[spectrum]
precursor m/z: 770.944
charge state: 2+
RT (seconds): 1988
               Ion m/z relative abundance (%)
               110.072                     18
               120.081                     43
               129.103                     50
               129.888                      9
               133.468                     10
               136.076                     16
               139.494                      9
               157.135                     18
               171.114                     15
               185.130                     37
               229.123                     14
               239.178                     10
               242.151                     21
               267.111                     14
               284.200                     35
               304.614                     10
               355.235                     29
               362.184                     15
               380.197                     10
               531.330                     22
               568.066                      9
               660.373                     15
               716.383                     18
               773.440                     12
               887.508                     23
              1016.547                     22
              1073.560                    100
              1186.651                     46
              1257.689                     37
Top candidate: IAVALGENIEGLSVR 0.99
Modified residues: none | Formula: C67H117N19O22 | Share of listed intensity explained: 61% | Backbone bonds with an ion: 8 of 14 | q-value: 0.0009 | Protein: Iron-containing alcohol dehydrogenase (GFC01_00315, A0A6N7IMC2) | Protein positions: 307-321 | Termini: one end was not made by the enzyme | Order taken from the database: I1-A2, N8-I9, G11-R15
Peak assignments: 531.330 y5; 660.373 y6; 887.508 y8; 1016.547 y9; 1073.560 y10; 1186.651 y11; 1257.689 y12; 185.130 b2; 284.200 b3; 355.235 b4; 157.135 a2; 171.114 int AV; 242.151 int AVA

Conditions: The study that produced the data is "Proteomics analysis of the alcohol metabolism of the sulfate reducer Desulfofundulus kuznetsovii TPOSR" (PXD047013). The sample under study is from Desulfofundulus sp. TPOSR. The digest was prepared with trypsin. Peptides were fragmented with HCD and the spectra were recorded on Orbitrap Exploris 480.